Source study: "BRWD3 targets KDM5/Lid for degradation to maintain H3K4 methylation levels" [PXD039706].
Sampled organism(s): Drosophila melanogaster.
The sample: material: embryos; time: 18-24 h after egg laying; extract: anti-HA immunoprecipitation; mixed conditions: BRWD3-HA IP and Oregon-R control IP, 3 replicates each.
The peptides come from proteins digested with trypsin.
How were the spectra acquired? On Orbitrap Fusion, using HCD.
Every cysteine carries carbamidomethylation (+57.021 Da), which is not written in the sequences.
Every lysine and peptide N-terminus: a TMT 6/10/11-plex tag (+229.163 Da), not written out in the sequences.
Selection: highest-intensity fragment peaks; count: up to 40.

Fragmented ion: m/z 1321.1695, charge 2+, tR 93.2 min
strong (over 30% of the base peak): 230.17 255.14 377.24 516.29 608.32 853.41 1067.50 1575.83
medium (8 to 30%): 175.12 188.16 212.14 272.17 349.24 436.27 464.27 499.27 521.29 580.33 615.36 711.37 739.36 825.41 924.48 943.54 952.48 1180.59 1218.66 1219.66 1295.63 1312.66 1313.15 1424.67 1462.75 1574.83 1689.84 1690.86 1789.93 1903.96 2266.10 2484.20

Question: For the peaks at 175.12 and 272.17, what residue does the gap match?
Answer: The peaks are 97.05 apart, matching proline (P) with residue mass 97.05.

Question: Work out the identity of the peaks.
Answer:
175.12: y1
272.17: y2
516.29: y4
615.36: y5
943.54: y8
1218.66: y10
1574.83: y13
1689.84: y14
377.24: b1
464.27: b2
521.29: b3
608.32: b4
739.36: b5
853.41: b6
952.48: b7
1067.50: b8
1180.59: b9
255.14: y2-NH3
499.27: y4-NH3
349.24: a1
436.27: a2
580.33: a4
711.37: a5
825.41: a6
924.48: a7
1312.66: p-NH3++
230.17: tag ion
1219.66: y10 isotope
1313.15: p-NH3++ isotope
1690.86: y14 isotope

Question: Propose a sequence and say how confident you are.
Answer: FSGSMNVDLNEFQTNLVPFPR
Probability: 0.99
Other possibilities: none

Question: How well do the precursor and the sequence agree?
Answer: +1.3 ppm, based on a calculated m/z of 1321.1677.